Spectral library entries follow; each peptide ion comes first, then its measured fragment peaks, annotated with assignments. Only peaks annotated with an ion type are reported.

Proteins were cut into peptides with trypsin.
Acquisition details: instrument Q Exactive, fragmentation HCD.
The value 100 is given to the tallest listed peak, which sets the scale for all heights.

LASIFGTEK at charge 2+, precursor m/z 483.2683
120.0811 | 100 (imm F)
129.1025 | 18 (y1-H2O)
130.0866 | 12 (y1-NH3)
147.1129 | 20 (y1)
157.1339 | 59 (a2)
173.1283 | 24 (int(SI-CO))
185.1288 | 38 (b2)
201.1235 | 11 (int(SI))
233.1651 | 36 (int(IF-CO))
254.1501 | 10 (b3-H2O)
258.1466 | 6 (y2-H2O)
261.1605 | 8 (int(IF))
272.1620 | 6 (b3)
276.1576 | 5 (y2)
377.2007 | 7 (y3)
416.2166 | 5 (y4-H2O)
434.2252 | 18 (y4)
563.2870 | 5 (y5-H2O)
581.2936 | 53 (y5)
694.3762 | 12 (y6)
781.4095 | 71 (y7)
834.4386 | 6 (y8-H2O)
852.4465 | 33 (y8)
Confidence: high

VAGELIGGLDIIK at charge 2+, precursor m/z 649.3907
102.0553 | 31 (imm E)
129.1023 | 36 (y1-H2O)
130.0865 | 31 (y1-NH3)
143.1180 | 48 (a2)
147.1132 | 50 (y1)
171.1131 | 51 (b2)
200.1389 | 24 (a3)
228.1351 | 41 (b3)
258.1079 | 24 (int(AGE))
300.1539 | 28 (int(GEL))
329.1823 | 19 (a4)
343.1610 | 18 (int(GGLD))
357.1783 | 35 (b4)
371.1925 | 27 (int(AGEL))
715.4386 | 100 (y7)
828.5205 | 68 (y8)
941.6027 | 41 (y9)
1127.6783 | 38 (y11)
Confidence: high